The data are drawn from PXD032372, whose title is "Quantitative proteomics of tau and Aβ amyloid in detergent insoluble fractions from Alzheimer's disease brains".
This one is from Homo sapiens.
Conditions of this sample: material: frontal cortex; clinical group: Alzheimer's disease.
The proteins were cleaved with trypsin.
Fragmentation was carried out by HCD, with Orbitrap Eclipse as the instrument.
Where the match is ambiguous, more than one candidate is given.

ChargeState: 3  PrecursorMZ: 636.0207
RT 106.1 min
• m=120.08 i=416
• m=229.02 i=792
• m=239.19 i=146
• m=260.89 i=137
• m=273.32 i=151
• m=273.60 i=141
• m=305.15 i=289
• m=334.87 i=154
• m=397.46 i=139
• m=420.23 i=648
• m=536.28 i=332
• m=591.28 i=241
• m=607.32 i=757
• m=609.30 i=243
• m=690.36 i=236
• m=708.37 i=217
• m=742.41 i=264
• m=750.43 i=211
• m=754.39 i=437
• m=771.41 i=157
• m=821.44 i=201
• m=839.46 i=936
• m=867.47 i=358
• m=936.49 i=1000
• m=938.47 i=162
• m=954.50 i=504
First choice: ADIVHAFLSIPSLSHSVL (favoured); alternatively ADIVHAFLSIPSLSHSVI (outside chance)
The I/L forms fit the peaks equally well.
Fragment annotation, taking the likeliest candidate:
m/z 936.49: b9-H2O
m/z 839.46: y8
m/z 607.32: b6
m/z 420.23: y8++
m/z 954.50: b9
m/z 754.39: b7
m/z 120.08: imm. F
m/z 867.47: b8
m/z 536.28: b5
m/z 742.41: y7
m/z 609.30: int PSLSHS
m/z 821.44: y8-H2O